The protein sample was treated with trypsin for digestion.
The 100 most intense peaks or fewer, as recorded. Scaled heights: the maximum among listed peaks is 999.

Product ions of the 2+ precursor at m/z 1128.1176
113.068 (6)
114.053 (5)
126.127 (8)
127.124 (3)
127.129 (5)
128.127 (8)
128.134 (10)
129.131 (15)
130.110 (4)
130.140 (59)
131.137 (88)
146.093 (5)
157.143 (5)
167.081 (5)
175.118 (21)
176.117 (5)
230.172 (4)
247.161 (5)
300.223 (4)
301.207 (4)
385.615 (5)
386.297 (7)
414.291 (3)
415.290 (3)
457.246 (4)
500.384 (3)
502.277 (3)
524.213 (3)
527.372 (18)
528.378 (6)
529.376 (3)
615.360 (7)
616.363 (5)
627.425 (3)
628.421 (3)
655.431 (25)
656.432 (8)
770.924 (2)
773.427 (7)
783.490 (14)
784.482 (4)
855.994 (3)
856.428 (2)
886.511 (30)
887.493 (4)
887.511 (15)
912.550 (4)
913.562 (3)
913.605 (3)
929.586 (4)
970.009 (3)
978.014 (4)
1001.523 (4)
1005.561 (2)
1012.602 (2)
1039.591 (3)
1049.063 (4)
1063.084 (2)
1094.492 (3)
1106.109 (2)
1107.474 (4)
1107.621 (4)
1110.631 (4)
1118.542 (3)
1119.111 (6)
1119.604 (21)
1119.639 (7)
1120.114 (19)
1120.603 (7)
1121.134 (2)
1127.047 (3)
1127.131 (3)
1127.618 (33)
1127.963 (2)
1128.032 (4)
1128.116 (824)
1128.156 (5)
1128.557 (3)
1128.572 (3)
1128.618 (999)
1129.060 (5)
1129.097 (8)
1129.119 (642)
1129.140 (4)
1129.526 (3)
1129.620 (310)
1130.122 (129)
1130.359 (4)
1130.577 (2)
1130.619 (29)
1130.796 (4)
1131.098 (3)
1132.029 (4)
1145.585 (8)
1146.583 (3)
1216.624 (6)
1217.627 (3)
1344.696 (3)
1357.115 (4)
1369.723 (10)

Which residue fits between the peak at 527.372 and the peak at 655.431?
The gap amounts to 128.059; the matching residue is glutamine (Q) at residue mass 128.059.

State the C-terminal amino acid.
That is arginine (R).

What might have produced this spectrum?
1) [+229.1629]-ALLQQQQAGSDLGTLQGAAR (99%)

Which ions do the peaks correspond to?
tag reporter 126.127 | tag reporter 127.124 | tag reporter 127.129 | tag reporter 128.127 | tag reporter 128.134 | tag reporter 129.131 | tag reporter 130.140 | tag reporter 131.137 | y1+ 175.118 | cleaved tag 230.172 | b1+ 301.207 | a2+ 386.297 | b2+ 414.291 | y5+ 502.277 | b3+ 527.372 | b3+ isotope 528.378 | y6+ 615.360 | y6+ isotope 616.363 | b4+ 655.431 | b4+ isotope 656.432 | y8+ 773.427 | b5+ 783.490 | y17-NH3++ 856.428 | y9+ 886.511 | y9+ isotope 887.511 | y19++ 978.014 | y10+ 1001.523 | b7+ 1039.591 | b8+ 1110.631 | p-H2O++ 1119.111 | p-NH3++ 1119.604 | p-NH3++ isotope 1120.114 | p++ 1128.116 | y12+ 1145.585 | y12+ isotope 1146.583 | y13+ 1216.624 | y13+ isotope 1217.627 | y14+ 1344.696 | b11+ 1369.723